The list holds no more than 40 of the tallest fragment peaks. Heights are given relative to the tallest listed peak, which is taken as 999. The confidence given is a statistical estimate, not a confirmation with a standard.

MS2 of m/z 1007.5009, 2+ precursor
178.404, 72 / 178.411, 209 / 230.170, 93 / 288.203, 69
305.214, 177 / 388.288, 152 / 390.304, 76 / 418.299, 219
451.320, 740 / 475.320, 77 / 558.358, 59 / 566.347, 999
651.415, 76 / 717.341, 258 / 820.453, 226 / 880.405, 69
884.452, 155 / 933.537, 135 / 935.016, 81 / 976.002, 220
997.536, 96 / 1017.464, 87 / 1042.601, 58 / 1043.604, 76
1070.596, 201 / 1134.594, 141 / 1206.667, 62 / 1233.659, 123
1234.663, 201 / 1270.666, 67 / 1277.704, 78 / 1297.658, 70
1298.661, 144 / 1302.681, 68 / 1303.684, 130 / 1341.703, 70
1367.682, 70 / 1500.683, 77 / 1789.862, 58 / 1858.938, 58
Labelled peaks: 566.347 (y2), 451.320 (y1), 717.341 (y3), 820.453 (b5-CH4SO), 418.299 (b1), 1070.596 (b7-CH4SO), 305.214 (intact tag), 884.452 (b5), 1134.594 (b7), 933.537 (b6-CH4SO), 1233.659 (b8-CH4SO), 997.536 (b6), 1017.464 (y5), 475.320 (b2), 390.304 (a1), 1297.658 (b8), 880.405 (y4), 558.358 (b3-CH4SO)
Likeliest peptide: [TMTpro]-LGM[Oxidation]FDLHYC[Trioxidation]DK[TMTpro] (90%)
PTMs: a TMTpro tag on the N-terminus, oxidation on M3, trioxidation on C9 and a TMTpro tag on K11
Theoretical neutral mass: 2012.9833 Da
Share of listed intensity explained: 64%
Bond coverage: 8 of 10
From protein: Alpha-1-antiproteinase (SERPINA1, P34955)
Location: 246-256
Precursor neutral mass: 2012.987 Da
Residues whose order the peaks leave open: M3-D5

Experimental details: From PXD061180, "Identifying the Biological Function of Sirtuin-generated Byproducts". Organism of origin: Homo sapiens. The sample: strain: HCT116; material: cell lysate; extract: soluble fraction after 48-58 °C heat gradient; multiplexed treatments: water control, O-acetyl-ADP-ribose, ADP-ribose, nicotinamide, NAD, AMP (1 mM each). The peptides come from proteins digested with trypsin. The spectra come from Orbitrap Fusion Lumos, and fragmentation was by HCD.